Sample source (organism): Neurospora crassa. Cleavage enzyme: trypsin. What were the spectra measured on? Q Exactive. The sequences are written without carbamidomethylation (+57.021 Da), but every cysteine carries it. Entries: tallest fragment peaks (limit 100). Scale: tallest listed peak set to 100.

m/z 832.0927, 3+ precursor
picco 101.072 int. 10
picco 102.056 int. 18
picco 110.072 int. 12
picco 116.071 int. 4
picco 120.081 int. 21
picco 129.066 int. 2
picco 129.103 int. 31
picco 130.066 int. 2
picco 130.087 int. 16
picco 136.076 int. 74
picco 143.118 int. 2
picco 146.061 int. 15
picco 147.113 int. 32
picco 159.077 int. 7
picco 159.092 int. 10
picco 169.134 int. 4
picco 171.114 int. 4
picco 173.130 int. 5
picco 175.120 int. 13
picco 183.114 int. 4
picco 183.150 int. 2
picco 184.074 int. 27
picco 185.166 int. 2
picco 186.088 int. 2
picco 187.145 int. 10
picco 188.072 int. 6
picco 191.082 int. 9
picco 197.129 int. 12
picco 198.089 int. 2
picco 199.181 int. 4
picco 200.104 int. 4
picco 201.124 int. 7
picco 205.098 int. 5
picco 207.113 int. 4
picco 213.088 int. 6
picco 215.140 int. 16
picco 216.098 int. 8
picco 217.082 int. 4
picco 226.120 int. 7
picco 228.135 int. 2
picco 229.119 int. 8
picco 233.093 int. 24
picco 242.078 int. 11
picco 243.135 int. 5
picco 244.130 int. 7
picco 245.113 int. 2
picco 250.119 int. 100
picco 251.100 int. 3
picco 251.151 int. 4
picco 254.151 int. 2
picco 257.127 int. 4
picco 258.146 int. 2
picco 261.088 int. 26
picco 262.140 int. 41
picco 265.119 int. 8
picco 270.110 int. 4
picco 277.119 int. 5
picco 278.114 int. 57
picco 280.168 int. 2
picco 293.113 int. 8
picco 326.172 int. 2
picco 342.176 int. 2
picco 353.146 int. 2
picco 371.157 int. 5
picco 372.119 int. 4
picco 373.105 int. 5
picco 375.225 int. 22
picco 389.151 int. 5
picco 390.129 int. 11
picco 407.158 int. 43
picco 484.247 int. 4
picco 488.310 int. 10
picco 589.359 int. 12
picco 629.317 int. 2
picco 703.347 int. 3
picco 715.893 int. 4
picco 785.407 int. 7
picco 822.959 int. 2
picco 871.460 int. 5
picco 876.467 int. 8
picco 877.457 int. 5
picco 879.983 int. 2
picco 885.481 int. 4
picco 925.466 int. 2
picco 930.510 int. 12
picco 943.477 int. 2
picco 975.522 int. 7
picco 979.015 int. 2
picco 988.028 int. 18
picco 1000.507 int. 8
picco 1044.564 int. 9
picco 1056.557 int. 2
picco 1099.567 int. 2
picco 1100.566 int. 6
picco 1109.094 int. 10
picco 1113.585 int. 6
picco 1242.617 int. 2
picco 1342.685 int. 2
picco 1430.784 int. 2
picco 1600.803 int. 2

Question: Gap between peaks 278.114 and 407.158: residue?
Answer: The distance between the peaks is 129.044, which fits the residue mass of glutamate (E), 129.043.

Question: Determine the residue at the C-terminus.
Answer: Lysine [K].

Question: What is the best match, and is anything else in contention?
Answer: NYEIDTNTIGRLEVGTETLLDK (very strong)

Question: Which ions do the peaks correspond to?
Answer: 102.056 imm. E, 129.103 y1-18, 130.087 y1-17, 136.076 imm. Y, 143.118 internal IG-28, 147.113 y1, 159.077 internal GT, 171.114 internal IG, 187.145 internal TI-28, 197.129 internal TI-18, 198.089 internal TN-18, 201.124 internal ID-28, 215.140 internal TI, 216.098 internal TN, 217.082 internal DT, 229.119 internal ID, 243.135 internal EI, 244.130 y2-18, 245.113 y2-17, 250.119 a2, 258.146 internal VGT, 261.088 b2-17, 262.140 y2, 265.119 internal YE-28, 278.114 b2, 293.113 internal YE, 375.225 y3, 389.151 b3-18, 390.129 b3-17, 407.158 b3, 488.310 y4, 589.359 y5, 715.893 y13(2+), 822.959 y15(2+), 871.460 y16-17(2+), 876.467 y8, 879.983 y16(2+), 930.510 y17(2+), 979.015 y18-18(2+), 988.028 y18(2+), 1044.564 y19(2+), 1100.566 y20-17(2+), 1109.094 y20(2+), 1430.784 y13, 1600.803 b14-18

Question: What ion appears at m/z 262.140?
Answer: mz=262.140; ion=y2; description=the last 2 residues (DK), charge 1+

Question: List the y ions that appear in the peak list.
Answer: y1, y2, y3, y4, y5, y8, y13, y15, y16, y17, y18, y19 and y20.

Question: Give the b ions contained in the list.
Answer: b2 and b3.